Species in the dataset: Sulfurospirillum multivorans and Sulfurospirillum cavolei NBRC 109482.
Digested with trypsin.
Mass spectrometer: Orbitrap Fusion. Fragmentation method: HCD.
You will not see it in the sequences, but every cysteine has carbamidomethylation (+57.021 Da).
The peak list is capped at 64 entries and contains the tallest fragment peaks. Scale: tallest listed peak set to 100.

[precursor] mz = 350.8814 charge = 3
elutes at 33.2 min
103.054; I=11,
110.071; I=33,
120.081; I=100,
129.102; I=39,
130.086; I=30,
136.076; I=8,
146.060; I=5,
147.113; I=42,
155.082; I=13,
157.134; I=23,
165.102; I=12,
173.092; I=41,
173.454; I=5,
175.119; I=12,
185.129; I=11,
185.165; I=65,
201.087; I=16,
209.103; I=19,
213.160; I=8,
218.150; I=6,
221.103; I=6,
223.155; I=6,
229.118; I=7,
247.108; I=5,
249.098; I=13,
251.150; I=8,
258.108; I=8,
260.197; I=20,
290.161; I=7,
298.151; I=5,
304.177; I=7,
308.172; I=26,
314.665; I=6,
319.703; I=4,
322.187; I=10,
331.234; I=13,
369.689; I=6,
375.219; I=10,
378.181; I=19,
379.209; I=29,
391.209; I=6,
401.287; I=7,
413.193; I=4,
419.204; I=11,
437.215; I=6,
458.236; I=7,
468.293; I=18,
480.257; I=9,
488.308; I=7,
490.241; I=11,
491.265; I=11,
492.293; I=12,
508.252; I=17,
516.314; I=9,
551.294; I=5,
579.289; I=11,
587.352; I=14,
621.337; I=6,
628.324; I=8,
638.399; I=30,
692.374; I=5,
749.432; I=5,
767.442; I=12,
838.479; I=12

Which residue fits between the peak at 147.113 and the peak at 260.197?
A residue mass of 113.084, that of leucine or isoleucine (L/I), matches the observed gap of 113.084.

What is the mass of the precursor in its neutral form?
1049.622 Da, which is the difference m/z − 1.00728 multiplied by 3.

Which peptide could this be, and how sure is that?
  VIAEGLHALK	99%

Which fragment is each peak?
110.071 immonium H, 129.102 y1-H2O, 130.086 y1-NH3, 147.113 y1, 185.165 a2, 213.160 b2, 258.108 internal AEG, 260.197 y2, 308.172 internal GLH, 319.703 y6++, 322.187 internal LHA, 331.234 y3, 375.219 y7-H2O++, 379.209 internal GLHA, 437.215 internal EGLH, 468.293 y4, 638.399 y6, 749.432 y7-H2O, 767.442 y7, 838.479 y8

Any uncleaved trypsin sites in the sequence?
None present.